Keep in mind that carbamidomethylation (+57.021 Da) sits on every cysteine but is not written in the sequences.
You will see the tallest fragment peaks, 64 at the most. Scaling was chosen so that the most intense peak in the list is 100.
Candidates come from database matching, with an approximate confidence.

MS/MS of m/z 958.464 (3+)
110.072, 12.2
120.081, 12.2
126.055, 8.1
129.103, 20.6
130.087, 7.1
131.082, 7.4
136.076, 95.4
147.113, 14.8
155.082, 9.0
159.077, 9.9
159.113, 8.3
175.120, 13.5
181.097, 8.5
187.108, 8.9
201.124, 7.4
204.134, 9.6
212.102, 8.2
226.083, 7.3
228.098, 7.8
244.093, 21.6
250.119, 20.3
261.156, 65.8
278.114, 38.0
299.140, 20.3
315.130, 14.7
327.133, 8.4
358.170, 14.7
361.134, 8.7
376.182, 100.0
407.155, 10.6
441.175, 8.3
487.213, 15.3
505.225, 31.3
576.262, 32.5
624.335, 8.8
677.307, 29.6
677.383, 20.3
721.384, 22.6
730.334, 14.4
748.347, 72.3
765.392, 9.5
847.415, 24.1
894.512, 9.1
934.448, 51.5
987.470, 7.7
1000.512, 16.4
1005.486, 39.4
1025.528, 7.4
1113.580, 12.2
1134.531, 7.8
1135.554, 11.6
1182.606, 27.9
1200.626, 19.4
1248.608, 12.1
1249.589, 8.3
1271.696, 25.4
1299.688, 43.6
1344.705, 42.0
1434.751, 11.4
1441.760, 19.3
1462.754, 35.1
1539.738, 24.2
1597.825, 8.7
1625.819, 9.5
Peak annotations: y(1)-H2O+ = 129.103; y(1)-NH3+ = 130.087; y(3)++ = 131.082; imm Y = 136.076; y(1)+ = 147.113; b(2)+ = 159.077; y(2)-NH3+ = 187.108; int. IS = 201.124; y(2)+ = 204.134; int. NE-H2O = 226.083; b(3)-H2O+ = 228.098; int. NE = 244.093; int. YN-CO = 250.119; y(3)+ = 261.156; int. YN = 278.114; int. YY-CO = 299.140; int. NEA = 315.130; int. YY = 327.133; y(4)-H2O+ = 358.170; b(4)+ = 361.134; y(4)+ = 376.182; int. YNE = 407.155; int. YYN = 441.175; y(5)-H2O+ = 487.213; y(5)+ = 505.225; y(6)+ = 576.262; y(7)+ = 677.307; y(8)-H2O+ = 730.334; y(8)+ = 748.347; y(9)+ = 847.415; y(10)+ = 934.448; y(11)-H2O+ = 987.470; b(9)+ = 1000.512; y(11)+ = 1005.486; b(10)+ = 1113.580; y(12)+ = 1134.531; b(11)-H2O+ = 1182.606; b(11)+ = 1200.626; y(23)-NH3++ = 1248.608; a(12)+ = 1271.696; b(12)+ = 1299.688; a(13)+ = 1434.751; b(13)+ = 1462.754; a(14)+ = 1597.825; b(14)+ = 1625.819
First choice: GTSDLQLERISVYYNEASVATAEN[Deamidated]GGK, probability 99%
PTMs: deamidation on N24 | Monoisotopic mass: 2872.3727 Da | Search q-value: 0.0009 | Precursor neutral mass: 2872.370 Da

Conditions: Species in the dataset: Spodoptera frugiperda and Trichoplusia ni. Sample conditions: strain: Sf21; material: cells; extract: tryptic peptides, high pH reversed-phase prefractionated; method: MaxQuant Andromeda peak list, HCD FTMS. The peptides come from proteins digested with trypsin. Multiply charged fragments may be listed at their singly charged m/z, since the data were charge-deconvoluted.